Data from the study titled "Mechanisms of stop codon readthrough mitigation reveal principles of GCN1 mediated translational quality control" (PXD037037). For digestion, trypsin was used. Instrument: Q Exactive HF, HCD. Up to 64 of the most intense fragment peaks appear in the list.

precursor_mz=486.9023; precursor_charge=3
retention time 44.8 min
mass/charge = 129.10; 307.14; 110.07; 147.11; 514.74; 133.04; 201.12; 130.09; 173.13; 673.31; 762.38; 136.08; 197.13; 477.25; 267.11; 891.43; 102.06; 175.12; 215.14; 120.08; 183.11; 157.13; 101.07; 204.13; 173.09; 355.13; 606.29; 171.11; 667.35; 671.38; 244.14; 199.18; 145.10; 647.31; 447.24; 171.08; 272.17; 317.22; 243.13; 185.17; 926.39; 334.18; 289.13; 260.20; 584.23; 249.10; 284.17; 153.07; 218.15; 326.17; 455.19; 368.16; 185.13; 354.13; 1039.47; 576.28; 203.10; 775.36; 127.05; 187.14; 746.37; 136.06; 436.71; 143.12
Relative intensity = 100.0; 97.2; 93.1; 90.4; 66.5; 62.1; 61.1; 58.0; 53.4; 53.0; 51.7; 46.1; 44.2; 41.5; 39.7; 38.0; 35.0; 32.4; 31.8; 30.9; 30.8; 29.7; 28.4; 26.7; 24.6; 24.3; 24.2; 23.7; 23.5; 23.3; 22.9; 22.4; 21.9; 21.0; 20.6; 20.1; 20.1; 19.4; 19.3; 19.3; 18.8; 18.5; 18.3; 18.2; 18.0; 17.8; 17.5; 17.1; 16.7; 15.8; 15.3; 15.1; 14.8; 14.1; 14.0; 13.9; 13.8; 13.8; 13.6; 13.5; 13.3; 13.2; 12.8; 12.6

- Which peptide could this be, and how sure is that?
  LSTEHEGVEGLC(+57.02)K
Probability correct: 0.99
Also possible: nothing close

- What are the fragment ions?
  147.11 y1, 307.14 y2, 477.25 y4, 606.29 y5, 762.38 y7, 891.43 y8, 514.74 y9++, 673.31 y12++, 201.12 b2, 1039.47 b10, 129.10 y1-H2O, 130.09 y1-NH3, 289.13 y2-H2O, 183.11 b2-H2O, 173.13 a2, 368.16 internal TEH, 455.19 internal STEH, 102.06 imm. E, 110.07 imm. H, 133.04 imm. C(cam)